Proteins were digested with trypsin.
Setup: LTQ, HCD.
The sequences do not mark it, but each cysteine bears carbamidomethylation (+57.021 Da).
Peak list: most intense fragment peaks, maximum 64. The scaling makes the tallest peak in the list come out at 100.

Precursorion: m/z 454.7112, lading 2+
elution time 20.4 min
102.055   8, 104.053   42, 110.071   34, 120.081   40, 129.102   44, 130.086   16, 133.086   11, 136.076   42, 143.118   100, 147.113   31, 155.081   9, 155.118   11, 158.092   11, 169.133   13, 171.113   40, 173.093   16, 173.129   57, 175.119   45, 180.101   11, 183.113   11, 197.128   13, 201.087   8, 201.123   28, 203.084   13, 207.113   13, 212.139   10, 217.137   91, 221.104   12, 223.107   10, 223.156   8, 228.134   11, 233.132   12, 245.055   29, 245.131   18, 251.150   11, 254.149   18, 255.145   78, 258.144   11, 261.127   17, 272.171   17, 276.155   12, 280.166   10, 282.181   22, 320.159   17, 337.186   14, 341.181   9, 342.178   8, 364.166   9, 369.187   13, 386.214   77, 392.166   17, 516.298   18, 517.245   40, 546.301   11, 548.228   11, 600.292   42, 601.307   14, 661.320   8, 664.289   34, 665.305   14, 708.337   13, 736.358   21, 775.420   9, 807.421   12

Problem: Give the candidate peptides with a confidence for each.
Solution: MLM[Oxidation]MPGGR - 0.95

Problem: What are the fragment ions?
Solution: 104.053 -> immonium M, 158.092 -> y1-NH3, 175.119 -> y1, 217.137 -> a2, 245.131 -> b2, 369.187 -> y4-NH3, 386.214 -> y4, 392.166 -> b3, 600.292 -> y6-CH4SO, 664.289 -> y6

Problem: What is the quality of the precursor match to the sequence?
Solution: Calculated m/z 454.7112 implies an error of +0.1 ppm.

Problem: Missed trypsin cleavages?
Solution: No, none.

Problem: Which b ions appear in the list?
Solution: b2 and b3.

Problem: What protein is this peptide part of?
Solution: Trifunctional UDP-glucose 4,6-dehydratase/UDP-4-keto-6-deoxy-D-glucose 3,5-epimerase/UDP-4-keto-L-rhamnose-reductase RHM1 (RHM1, Q9SYM5), residues 339 to 346; it is shared, with other genes numbering 2.